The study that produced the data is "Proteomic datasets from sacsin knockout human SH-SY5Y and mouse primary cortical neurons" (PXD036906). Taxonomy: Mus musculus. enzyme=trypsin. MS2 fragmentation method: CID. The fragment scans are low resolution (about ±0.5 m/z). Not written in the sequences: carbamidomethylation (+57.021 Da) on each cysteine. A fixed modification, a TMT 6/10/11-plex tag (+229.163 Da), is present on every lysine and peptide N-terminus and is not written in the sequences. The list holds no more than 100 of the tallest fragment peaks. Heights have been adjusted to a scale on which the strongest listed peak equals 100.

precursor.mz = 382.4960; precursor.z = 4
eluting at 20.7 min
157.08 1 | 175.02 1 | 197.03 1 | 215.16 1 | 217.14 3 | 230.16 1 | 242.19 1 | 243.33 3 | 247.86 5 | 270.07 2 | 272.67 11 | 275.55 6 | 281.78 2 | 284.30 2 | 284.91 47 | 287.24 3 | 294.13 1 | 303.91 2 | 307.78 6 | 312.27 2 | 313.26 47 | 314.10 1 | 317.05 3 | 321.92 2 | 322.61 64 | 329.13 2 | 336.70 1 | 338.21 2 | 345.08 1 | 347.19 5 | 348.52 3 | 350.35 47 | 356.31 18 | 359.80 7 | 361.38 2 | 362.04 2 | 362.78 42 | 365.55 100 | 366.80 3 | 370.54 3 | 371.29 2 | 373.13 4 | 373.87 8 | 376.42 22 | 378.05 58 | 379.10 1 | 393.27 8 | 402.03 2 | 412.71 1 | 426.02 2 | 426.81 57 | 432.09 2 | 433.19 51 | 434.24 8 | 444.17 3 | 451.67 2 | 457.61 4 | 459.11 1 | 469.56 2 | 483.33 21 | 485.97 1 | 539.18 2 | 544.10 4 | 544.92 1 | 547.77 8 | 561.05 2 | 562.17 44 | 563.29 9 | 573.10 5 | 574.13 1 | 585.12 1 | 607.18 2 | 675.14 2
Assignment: KHQLEGK
Certainty: 99%
PTMs: only the fixed ones
Precursor error: -0.0 ppm
Matched intensity: 62%
Bond coverage: 5 of 6
Species: Mus musculus
Stretches of unproven order: K1-H2
Fragment matches: 376.42 y(1), 433.19 y(2), 562.17 y(3), 338.21 y(4) 2+, 362.78 b(2) 2+, 426.81 b(3) 2+, 483.33 b(4) 2+, 322.61 b(4) 3+, 547.77 b(5) 2+, 365.55 b(5) 3+, 393.27 y(5)-H2O 2+, 378.05 prec-H2O 4+, 434.24 y(2) iso1, 563.29 y(3) iso1